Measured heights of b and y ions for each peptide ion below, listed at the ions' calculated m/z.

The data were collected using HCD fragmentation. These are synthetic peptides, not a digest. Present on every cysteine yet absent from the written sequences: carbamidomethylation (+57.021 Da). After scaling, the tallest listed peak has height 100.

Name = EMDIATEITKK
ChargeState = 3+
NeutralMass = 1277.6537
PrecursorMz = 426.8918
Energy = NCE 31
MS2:
147.113;32 = y1
245.173;2 = y4++
261.090;1 = b2
275.208;25 = y2
309.695;1 = y5++
360.219;30 = y6++
376.117;8 = b3
376.255;45 = y3
395.737;54 = y7++
452.279;9 = y8++
489.340;56 = y4
509.793;21 = y9++
618.382;60 = y5
719.430;73 = y6
790.467;100 = y7
903.551;2 = y8
//

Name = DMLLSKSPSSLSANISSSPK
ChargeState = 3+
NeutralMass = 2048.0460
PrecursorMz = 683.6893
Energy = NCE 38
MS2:
147.113;44 = y1
244.166;73 = y2
247.075;100 = b2
331.198;36 = y3
360.159;39 = b3
418.230;13 = y4
473.243;13 = b4
505.262;54 = y5
618.346;17 = y6
732.389;37 = y7
775.402;14 = b7
803.426;41 = y8
872.455;14 = b8
890.458;55 = y9
1274.659;15 = y13
//

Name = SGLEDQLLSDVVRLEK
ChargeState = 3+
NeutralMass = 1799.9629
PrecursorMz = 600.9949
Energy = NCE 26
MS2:
145.061;6 = b2
147.113;3 = y1
258.145;15 = b3
276.155;1 = y2
372.242;2 = y6++
387.187;5 = b4
389.239;1 = y3
429.756;1 = y7++
473.272;7 = y8++
502.214;2 = b5
529.814;10 = y9++
545.341;2 = y4
586.356;11 = y10++
630.273;2 = b6
644.409;3 = y5
650.385;13 = y11++
707.899;57 = y12++
743.357;2 = b7
743.477;2 = y6
763.415;12 = b14++
772.420;100 = y13++
827.936;1 = b15++
828.962;21 = y14++
857.473;14 = y15++
945.536;9 = y8
1058.620;4 = y9
1171.704;1 = y10
//

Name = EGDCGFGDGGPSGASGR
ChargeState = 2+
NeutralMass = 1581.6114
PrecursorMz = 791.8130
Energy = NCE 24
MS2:
175.119;4 = y1
187.071;1 = b2
232.140;15 = y2
302.098;4 = b3
319.172;30 = y3
390.210;9 = y4
447.231;21 = y5
462.129;6 = b4
519.150;8 = b5
532.741;3 = y12++
534.263;5 = y6
561.252;3 = y13++
631.316;37 = y7
641.267;22 = y14++
666.219;20 = b6
688.337;24 = y8
698.781;7 = y15++
723.240;5 = b7
727.292;4 = y16++
745.359;60 = y9
838.267;12 = b8
860.386;26 = y10
895.289;3 = b9
917.407;100 = y11
952.310;7 = b10
1064.476;26 = y12
1121.497;33 = y13
1136.395;4 = b12
1193.416;1 = b13
1264.453;5 = b14
1281.528;4 = y14
1351.486;2 = b15
1408.507;1 = b16
//

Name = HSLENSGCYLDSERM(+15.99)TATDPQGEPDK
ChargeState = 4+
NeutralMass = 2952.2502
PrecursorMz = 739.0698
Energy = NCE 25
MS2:
147.113;8 = y1
225.098;7 = b2
334.654;9 = b6++
359.193;31 = y3
363.164;21 = b7++
385.688;73 = y7++
443.180;14 = b8++
467.225;11 = b4
524.711;14 = b9++
545.257;21 = y5
581.253;26 = b10++
581.268;26 = b5
668.300;22 = b6
673.315;13 = y6
690.295;17 = b18+++
725.321;36 = b7
731.336;12 = y13++
770.368;100 = y7
824.855;7 = b14++
839.373;23 = y15++
885.352;64 = b8
896.886;85 = y16++
898.372;13 = b15++
948.896;8 = b16++
953.428;49 = y17++
984.415;18 = b17++
986.443;40 = y9
1034.939;58 = b18++
1034.960;58 = y18++
1048.415;37 = b9
1092.452;25 = b19++
1114.975;13 = y19++
//

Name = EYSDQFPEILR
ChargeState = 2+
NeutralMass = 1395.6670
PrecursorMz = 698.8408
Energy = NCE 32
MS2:
175.119;9 = y1
288.203;8 = y2
293.113;6 = b2
314.195;4 = y5++
380.145;1 = b3
401.287;8 = y3
495.172;1 = b4
530.330;5 = y4
623.231;1 = b5
627.382;100 = y5
770.299;1 = b6
774.451;41 = y6
902.509;21 = y7
1017.536;15 = y8
1104.568;41 = y9
//

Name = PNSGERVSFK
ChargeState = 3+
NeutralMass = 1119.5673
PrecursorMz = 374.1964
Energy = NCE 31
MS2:
147.113;72 = y1
212.103;26 = b2
294.181;21 = y2
318.695;8 = y5++
321.154;8 = b6++
381.213;16 = y3
411.727;21 = y7++
414.204;23 = b8++
455.243;97 = y8++
512.265;100 = y9++
765.425;7 = y6
822.447;27 = y7
827.401;11 = b8
909.479;16 = y8
//

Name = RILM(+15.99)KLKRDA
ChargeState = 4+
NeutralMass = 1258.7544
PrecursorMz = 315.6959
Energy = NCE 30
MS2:
205.082;1 = y2
245.143;1 = y4++
270.192;100 = b2
301.685;7 = y5++
361.183;13 = y3
365.732;20 = y6++
383.277;30 = b3
439.250;17 = y7++
489.278;39 = y4
495.792;4 = y8++
530.312;2 = b4
602.362;56 = y5
730.457;11 = y6
//

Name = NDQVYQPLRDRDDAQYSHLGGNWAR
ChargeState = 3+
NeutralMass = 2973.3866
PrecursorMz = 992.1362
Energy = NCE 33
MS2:
175.119;37 = y1
230.077;12 = b2
246.156;5 = y2
358.136;38 = b3
432.235;3 = y3
455.736;6 = y8++
457.204;17 = b4
580.783;3 = y10++
620.267;5 = b5
660.321;21 = y6
680.331;6 = y12++
693.350;6 = b11++
750.863;41 = b12++
773.405;19 = y7
808.377;100 = b13++
843.895;4 = b14++
873.409;40 = y15++
907.924;7 = b15++
930.922;7 = y16++
997.496;13 = y9
1032.972;4 = b17++
1114.564;10 = b9
1158.044;7 = b19++
1160.560;13 = y10
1186.554;5 = b20++
1229.591;18 = b10
1272.087;6 = b22++
1288.618;5 = y11
1359.655;46 = y12
1400.645;5 = b24++
1474.682;14 = y13
//

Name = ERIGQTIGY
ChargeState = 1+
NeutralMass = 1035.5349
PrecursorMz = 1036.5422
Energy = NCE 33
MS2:
286.151;33 = b2
399.235;10 = b3
456.257;16 = b4
584.315;11 = b5
685.363;11 = b6
798.447;8 = b7
855.468;24 = b8
907.500;100 = y8
//

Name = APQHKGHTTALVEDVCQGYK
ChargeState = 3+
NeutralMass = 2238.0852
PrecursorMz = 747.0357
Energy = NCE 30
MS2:
147.113;10 = y1
169.097;8 = b2
310.169;3 = b6++
310.176;3 = y2
367.198;10 = y3
429.222;9 = b8++
434.215;4 = b4
479.746;20 = b9++
495.256;15 = y4
515.265;47 = b10++
562.310;4 = b5
571.807;90 = b11++
621.341;42 = b12++
655.287;19 = y5
685.862;15 = b13++
743.376;17 = b14++
754.355;20 = y6
756.390;4 = b7
869.382;41 = y7
903.446;4 = y16++
971.976;16 = y17++
998.425;100 = y8
1036.005;4 = y18++
1046.997;4 = b19++
1097.493;66 = y9
1210.577;27 = y10
1281.614;13 = y11
1382.662;4 = y12
//

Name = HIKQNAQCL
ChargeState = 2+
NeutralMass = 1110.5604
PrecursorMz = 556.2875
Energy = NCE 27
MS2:
251.150;38 = b2
292.133;100 = y2
490.740;37 = b8++
491.228;29 = y4
692.384;38 = b6
820.442;99 = b7
861.425;54 = y7
974.509;34 = y8
//

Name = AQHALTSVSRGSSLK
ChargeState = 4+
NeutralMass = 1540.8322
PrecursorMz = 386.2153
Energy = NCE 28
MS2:
147.113;57 = y1
200.103;4 = b2
260.197;6 = y2
311.669;3 = b6++
337.162;23 = b3
367.711;40 = y7++
408.199;29 = b4
417.246;41 = y8++
448.253;14 = y13+++
460.762;100 = y9++
491.282;4 = y5
511.285;62 = y10++
521.283;16 = b5
567.828;8 = y11++
603.346;10 = y12++
734.416;8 = y7
920.516;3 = y9
//